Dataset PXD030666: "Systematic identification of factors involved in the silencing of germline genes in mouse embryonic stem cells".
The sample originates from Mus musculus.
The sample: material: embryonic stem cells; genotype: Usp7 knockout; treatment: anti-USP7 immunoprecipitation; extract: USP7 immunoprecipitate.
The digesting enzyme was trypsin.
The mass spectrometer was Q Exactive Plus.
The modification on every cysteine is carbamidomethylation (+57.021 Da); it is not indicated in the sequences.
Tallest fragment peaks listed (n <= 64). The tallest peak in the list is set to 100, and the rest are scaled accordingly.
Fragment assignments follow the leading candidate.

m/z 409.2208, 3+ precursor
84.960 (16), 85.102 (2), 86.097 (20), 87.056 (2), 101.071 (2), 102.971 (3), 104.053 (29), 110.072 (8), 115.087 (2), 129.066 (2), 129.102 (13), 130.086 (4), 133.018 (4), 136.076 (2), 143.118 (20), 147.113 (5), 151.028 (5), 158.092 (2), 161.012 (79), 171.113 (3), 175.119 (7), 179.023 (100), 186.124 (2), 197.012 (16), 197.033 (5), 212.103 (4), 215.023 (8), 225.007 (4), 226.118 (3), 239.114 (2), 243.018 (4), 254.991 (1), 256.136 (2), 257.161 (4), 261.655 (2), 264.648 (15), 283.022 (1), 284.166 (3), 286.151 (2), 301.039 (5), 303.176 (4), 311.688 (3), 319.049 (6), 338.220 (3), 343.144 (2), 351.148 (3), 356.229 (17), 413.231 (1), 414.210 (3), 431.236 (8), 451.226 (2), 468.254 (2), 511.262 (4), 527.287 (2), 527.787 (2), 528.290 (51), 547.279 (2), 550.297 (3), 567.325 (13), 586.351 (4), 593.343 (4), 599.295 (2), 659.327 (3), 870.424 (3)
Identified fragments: {"y1": 175.119, "y2": 303.176, "y3": 431.236, "y4": 528.290, "y4++": 264.648, "y5": 659.327, "y7": 870.424, "b2": 129.066, "b3": 257.161, "b4": 356.229, "b6": 567.325, "b6++": 284.166, "y1-NH3": 158.092, "y2-NH3": 286.151, "y3-NH3": 414.210, "y4-NH3": 511.262, "y4-NH3++": 256.136, "b4-H2O": 338.220, "b6-NH3": 550.297, "a2": 101.071, "int. PNM": 343.144, "immonium N": 87.056, "immonium M": 104.053}
Candidate peptides:
1) AGKVPNMPQQR - 99%
Formula: C51H88N18O15S
Calculated mass: 1224.6397 Da
Precursor error: +0.7 ppm
Share of listed intensity explained: 33%
Bond coverage: 8 of 10
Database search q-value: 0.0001
Stretches of unproven order: A1-G2, P5-N6